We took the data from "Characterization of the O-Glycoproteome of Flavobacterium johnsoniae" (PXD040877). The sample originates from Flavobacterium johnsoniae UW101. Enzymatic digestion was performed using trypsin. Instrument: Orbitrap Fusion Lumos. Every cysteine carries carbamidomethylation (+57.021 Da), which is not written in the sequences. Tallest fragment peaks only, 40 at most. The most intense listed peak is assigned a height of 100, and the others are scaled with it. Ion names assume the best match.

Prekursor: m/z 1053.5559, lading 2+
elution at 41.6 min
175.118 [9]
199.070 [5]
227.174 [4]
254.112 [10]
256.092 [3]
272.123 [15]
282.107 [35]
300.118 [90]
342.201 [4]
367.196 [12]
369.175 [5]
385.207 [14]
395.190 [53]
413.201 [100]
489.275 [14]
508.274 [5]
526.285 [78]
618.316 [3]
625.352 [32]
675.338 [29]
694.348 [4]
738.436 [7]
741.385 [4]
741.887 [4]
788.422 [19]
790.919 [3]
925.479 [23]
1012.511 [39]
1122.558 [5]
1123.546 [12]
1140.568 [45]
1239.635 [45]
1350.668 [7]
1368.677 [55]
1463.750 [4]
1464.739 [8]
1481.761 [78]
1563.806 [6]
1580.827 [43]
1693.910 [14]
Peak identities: 175.118 [y1+] | 199.070 [b2+] | 227.174 [internal LL] | 272.123 [a3+] | 282.107 [b3-H2O+] | 300.118 [b3+] | 342.201 [internal VLE] | 385.207 [a4+] | 395.190 [b4-H2O+] | 413.201 [b4+] | 489.275 [y4+] | 508.274 [b5-H2O+] | 526.285 [b5+] | 618.316 [y5+] | 625.352 [b6+] | 675.338 [y6+] | 738.436 [b7+] | 741.385 [y13++] | 741.887 [y13++ isotope] | 788.422 [y7+] | 790.919 [y14++] | 925.479 [y8+] | 1012.511 [y9+] | 1122.558 [y10-H2O+] | 1123.546 [y10-NH3+] | 1140.568 [y10+] | 1239.635 [y11+] | 1350.668 [y12-H2O+] | 1368.677 [y12+] | 1463.750 [y13-H2O+] | 1464.739 [y13-NH3+] | 1481.761 [y13+] | 1563.806 [y14-NH3+] | 1580.827 [y14+] | 1693.910 [y15+]
Peptide: [Delta:H(2)C(2)]-DGTLLVLEVQSHIGENTVR
Match confidence: high
Precursor error: -6.9 ppm
Matched intensity: 96%
Cleavages seen: 15 of 18
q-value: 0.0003
Protein: ATP synthase subunit beta (atpD, A5FLS1)
Taxon: Flavobacterium johnsoniae
Order not fixed by the main ion series: D1-G2, N16-V18